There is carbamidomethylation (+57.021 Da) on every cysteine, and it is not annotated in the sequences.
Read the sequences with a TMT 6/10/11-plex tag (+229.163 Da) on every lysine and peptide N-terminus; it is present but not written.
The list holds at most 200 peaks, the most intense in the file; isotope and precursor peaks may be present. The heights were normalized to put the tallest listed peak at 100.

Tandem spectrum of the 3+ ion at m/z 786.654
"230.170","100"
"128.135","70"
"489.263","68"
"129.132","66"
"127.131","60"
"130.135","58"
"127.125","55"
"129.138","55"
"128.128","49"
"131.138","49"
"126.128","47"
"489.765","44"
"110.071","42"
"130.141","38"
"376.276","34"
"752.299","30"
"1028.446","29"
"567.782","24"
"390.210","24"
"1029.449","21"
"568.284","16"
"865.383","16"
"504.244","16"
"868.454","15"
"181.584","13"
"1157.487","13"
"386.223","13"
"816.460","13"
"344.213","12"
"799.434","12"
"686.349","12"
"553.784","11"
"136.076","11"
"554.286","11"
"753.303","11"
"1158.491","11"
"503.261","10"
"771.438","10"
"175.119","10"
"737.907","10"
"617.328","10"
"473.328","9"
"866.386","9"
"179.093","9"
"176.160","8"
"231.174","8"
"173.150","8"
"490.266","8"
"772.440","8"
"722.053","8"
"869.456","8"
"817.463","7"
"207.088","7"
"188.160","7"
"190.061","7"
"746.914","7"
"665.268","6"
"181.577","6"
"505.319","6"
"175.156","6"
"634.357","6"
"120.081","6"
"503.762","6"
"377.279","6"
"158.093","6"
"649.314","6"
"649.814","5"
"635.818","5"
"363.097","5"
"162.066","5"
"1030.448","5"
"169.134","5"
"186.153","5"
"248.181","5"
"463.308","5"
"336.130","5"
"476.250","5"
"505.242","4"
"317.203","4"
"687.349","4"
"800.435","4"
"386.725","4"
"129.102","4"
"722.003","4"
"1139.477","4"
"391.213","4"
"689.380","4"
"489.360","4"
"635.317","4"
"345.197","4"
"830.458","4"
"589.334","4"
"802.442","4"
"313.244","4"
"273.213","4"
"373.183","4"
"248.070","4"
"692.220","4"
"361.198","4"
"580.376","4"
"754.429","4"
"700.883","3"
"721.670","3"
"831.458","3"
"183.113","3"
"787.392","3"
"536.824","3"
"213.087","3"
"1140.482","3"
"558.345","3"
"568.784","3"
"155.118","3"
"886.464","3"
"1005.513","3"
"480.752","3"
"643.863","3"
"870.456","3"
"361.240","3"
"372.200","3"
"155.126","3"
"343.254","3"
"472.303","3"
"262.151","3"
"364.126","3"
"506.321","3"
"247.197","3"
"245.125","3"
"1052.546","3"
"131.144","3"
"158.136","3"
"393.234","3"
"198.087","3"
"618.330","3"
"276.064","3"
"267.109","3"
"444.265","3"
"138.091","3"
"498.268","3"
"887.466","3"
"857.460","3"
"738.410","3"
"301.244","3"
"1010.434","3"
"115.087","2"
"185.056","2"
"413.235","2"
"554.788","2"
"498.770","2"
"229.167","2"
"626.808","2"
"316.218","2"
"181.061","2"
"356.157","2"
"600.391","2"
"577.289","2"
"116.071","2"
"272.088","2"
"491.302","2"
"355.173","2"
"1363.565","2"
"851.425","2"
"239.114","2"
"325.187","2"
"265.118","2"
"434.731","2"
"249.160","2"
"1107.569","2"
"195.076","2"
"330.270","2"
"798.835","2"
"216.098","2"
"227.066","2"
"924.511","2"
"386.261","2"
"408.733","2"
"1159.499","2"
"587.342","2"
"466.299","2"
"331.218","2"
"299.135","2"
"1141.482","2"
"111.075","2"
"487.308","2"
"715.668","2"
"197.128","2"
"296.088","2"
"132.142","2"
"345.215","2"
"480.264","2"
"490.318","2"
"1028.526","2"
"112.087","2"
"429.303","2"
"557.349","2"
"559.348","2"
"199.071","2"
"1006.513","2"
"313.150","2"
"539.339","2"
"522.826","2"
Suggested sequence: NCLS[+79.9663]IS[+79.9663]HEYISCDQSR 0.99
Monoisotopic mass: 2356.9422 Da
Intensity explained: 57%
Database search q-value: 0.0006
From protein: Atypical protein kinase, ABC-1 family, putative (PF3D7_1414500, A0A144A1E4)
Organism: Plasmodium falciparum
Observed mass: 2356.940 Da
Residues whose order the peaks leave open: S4-H7, C12-D13
Assignments: 110.071 Imm-H | 111.075 Imm-H iso1 | 112.087 Imm-R-17 | 126.128 tag reporter | 127.125 tag reporter | 127.131 tag reporter | 128.128 tag reporter | 128.135 tag reporter | 129.132 tag reporter | 129.138 tag reporter | 130.135 tag reporter | 130.141 tag reporter | 131.138 tag reporter | 131.144 tag reporter | 132.142 tag reporter iso1 | 136.076 Imm-Y | 158.093 y1-17 | 175.119 y1 | 230.170 intact tag | 231.174 intact tag iso1 | 245.125 y2-17 | 262.151 y2 | 316.218 a1 | 344.213 b1 | 345.215 b1 iso1 | 363.097 internal SCD | 372.200 y3-18 | 373.183 y3-17 | 390.210 y3 | 391.213 y3 iso1 | 476.250 a2 | 504.244 b2 | 589.334 a3 | 617.328 b3 | 618.330 b3 iso1 | 665.268 y5 | 686.349 b4-98 | 687.349 b4-98 iso1 | 752.299 y6 | 753.303 y6 iso1 | 799.434 b5-98 | 800.435 b5-98 iso1 | 865.383 y7 | 866.386 y7 iso1 | 1010.434 y8-18 | 1028.446 y8 | 1029.449 y8 iso1 | 1030.448 y8 iso2 | 1139.477 y9-18 | 1140.482 y9-18 iso1 | 1141.482 y9-18 iso2 | 1157.487 y9 | 1158.491 y9 iso1 | 1159.499 y9 iso2 | 1363.565 y11-98

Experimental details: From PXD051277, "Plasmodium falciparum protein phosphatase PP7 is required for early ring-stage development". The sample derives from Plasmodium falciparum 3D7. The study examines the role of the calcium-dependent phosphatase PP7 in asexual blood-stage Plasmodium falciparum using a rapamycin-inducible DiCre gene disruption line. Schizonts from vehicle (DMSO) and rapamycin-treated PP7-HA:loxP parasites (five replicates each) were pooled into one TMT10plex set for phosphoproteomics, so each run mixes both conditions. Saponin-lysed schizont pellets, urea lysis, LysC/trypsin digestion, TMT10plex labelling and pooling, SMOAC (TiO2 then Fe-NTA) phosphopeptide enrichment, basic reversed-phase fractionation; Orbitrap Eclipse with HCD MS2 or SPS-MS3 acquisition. Recorded for this sample: strain: 3D7 DiCre PP7-HA:loxP; material: schizonts (saponin-lysed parasite pellet); medium: RPMI 1640 with Albumax II in human erythrocytes; extract: SMOAC phosphopeptide enrichment, basic reversed-phase fractionation; tmt channels: vehicle (DMSO) vs rapamycin-induced PP7 disruption, 5 each; fraction: fraction 4. Protease for the digest: trypsin. MS2 spectra: HCD, acquired on Orbitrap Eclipse.